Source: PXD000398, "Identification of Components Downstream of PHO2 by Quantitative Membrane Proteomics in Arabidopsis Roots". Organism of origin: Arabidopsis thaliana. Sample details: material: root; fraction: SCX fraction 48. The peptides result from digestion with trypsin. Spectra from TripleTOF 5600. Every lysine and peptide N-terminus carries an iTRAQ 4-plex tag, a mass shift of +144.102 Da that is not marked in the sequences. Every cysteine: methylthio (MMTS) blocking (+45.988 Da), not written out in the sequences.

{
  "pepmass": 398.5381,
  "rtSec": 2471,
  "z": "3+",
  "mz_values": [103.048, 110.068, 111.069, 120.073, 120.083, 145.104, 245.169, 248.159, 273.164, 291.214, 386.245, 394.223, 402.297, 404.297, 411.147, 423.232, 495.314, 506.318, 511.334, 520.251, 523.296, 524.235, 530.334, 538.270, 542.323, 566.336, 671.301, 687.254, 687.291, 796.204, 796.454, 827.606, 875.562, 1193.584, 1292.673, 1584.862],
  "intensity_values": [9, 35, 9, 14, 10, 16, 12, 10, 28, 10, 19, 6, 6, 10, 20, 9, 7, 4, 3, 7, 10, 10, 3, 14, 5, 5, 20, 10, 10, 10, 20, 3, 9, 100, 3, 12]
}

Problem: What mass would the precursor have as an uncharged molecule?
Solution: A neutral mass of 1192.592 Da follows from (m/z − 1.00728) × 3.

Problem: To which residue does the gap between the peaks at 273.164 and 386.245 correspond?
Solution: Difference 113.081, in line with leucine or isoleucine (L/I) (residue mass 113.084).

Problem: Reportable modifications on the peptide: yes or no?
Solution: No modifications to list.

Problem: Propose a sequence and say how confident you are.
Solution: QIHFLCSR, 99%

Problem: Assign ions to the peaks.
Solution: 120.083 (immonium F), 245.169 (a1), 273.164 (b1), 386.245 (b2), 411.147 (y3), 495.314 (a3), 524.235 (y4), 671.301 (y5)